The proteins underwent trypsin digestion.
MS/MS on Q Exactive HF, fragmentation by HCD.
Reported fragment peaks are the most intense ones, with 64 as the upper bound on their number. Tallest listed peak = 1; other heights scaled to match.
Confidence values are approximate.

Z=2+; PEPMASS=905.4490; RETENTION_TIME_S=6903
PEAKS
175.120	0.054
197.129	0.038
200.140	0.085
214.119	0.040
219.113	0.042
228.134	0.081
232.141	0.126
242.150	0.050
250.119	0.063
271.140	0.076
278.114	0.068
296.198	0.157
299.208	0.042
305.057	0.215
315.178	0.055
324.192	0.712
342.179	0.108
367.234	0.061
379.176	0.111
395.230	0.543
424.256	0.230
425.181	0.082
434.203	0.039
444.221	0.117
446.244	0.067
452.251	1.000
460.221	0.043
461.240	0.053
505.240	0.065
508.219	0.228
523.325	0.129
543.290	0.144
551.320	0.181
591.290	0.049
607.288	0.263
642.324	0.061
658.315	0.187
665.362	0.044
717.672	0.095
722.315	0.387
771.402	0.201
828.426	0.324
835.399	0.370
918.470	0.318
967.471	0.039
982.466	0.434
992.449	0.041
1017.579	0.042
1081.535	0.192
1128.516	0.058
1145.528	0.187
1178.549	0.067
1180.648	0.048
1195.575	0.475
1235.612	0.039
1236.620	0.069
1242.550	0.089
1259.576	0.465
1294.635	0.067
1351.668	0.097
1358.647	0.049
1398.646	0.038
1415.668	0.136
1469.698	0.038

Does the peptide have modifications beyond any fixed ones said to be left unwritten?
Yes, specifically cyclisation to pyroglutamate on the N-terminus and oxidation on M14.

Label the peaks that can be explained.
- 175.120: y1
- 232.141: y2
- 379.176: y3
- 508.219: y4
- 607.288: y5
- 722.315: y6
- 835.399: y7
- 982.466: y8
- 1145.528: y9
- 1259.576: y10
- 1358.647: y11
- 1415.668: y12
- 324.192: b3
- 395.230: b4
- 452.251: b5
- 551.320: b6
- 665.362: b7
- 828.426: b8
- 315.178: y3-CH4SO
- 444.221: y4-CH4SO
- 543.290: y5-CH4SO
- 658.315: y6-CH4SO
- 771.402: y7-CH4SO
- 918.470: y8-CH4SO
- 1081.535: y9-CH4SO
- 1195.575: y10-CH4SO
- 1242.550: y10-NH3
- 1351.668: y12-CH4SO
- 1398.646: y12-NH3
- 197.129: a2
- 296.198: a3
- 367.234: a4
- 424.256: a5
- 523.325: a6
- 214.119: VN internal
- 228.134: VAG internal
- 250.119: NY-CO internal
- 271.140: GVN internal
- 278.114: NY internal
- 342.179: AGVN internal
- 425.181: NYF internal
- 434.203: GVNY internal

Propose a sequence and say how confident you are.
- (pyro)-QLVAGVNYFLDVEM(ox)GR 99%